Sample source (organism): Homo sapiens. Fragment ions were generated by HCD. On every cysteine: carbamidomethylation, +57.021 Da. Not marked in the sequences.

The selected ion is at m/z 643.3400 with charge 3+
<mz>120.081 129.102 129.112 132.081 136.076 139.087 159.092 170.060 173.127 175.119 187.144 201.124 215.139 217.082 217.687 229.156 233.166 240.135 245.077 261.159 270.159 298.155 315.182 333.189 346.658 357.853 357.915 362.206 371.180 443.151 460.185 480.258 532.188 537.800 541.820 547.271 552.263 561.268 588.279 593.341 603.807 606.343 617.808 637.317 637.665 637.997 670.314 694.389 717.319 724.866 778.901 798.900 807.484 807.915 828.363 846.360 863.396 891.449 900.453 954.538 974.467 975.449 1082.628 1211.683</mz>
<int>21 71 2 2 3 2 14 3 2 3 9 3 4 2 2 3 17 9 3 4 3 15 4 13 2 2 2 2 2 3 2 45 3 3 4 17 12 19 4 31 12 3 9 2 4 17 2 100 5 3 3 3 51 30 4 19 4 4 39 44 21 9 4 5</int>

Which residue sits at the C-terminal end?
Arginine, symbol R.

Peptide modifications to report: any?
No modification to report.

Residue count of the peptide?
Number of residues: 16.

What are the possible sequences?
KWGTDEEKFITIFGTR
Est. probability: 0.90

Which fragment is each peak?
175.12 y1 +R, 333.19 y3 +GT, 480.26 y4 +F, 593.34 y5 +I, 694.39 y6 +T, 807.48 y7 +I, 954.54 y8 +F, 1082.63 y9 +K, 541.82 y9^2+, 1211.68 y10 +E, 606.34 y10^2+, 778.90 y13^2+ +TDE, 900.45 y15^2+ +WG, 315.18 b2 +KW, 588.28 b5 +GTD, 717.32 b6 +E, 846.36 b7 +E, 974.47 b8 +K, 561.27 b9^2+ +F, 617.81 b10^2+ +I, 724.87 b12^2+ +TI, 798.90 y14-17^2+, 891.45 y15-18^2+, 298.16 b2-17, 828.36 b7-18, 552.26 b9-18^2+, 637.67 precursor-17^3+, 187.14 internal IT-28, 215.14 internal IT, 217.08 internal TD, 233.17 internal FI-28, 245.08 internal DE, 261.16 internal FI, 362.21 internal FIT, 460.19 internal WGTD, 120.08 immonium F, 129.11 immonium R, 159.09 immonium W

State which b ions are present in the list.
b2, b5, b6, b7, b8, b9, b10 and b12.